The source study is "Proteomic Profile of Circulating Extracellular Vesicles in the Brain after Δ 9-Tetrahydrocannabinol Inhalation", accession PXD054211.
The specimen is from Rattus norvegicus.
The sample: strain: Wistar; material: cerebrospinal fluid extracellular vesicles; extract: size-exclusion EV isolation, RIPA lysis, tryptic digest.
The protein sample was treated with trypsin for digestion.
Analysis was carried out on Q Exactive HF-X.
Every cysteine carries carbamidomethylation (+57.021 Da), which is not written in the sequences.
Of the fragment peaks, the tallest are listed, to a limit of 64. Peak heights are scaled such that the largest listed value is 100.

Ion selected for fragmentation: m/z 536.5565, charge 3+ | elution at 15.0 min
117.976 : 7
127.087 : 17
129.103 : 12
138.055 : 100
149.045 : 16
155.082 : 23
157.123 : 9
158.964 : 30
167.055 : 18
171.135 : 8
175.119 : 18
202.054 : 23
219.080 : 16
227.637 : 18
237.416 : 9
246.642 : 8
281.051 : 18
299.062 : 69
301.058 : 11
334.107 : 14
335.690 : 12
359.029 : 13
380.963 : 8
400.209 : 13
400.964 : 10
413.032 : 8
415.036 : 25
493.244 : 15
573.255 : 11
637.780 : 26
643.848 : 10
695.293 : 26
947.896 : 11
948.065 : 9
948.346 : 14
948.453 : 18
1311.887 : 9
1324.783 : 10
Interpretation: AM[Oxidation]DECADEGGRPQR (confident)
Precursor mass error: +0.8 ppm
Intensity explained: 25%
Source protein: Laminin subunit gamma-1 (Lamc1, F1MAA7)
Observed mass: 1606.648 Da
Peptide ends: one end was not made by the enzyme
Order not shown by the fragments: A1-M2, A6-D7, G9-Q13
Fragment matches:
155.082  b2-CH4SO
175.119  y1
219.080  b2
334.107  b3
335.690  y6++
400.209  y7++
493.244  y9++
573.255  y10++
637.780  y11++
695.293  y12++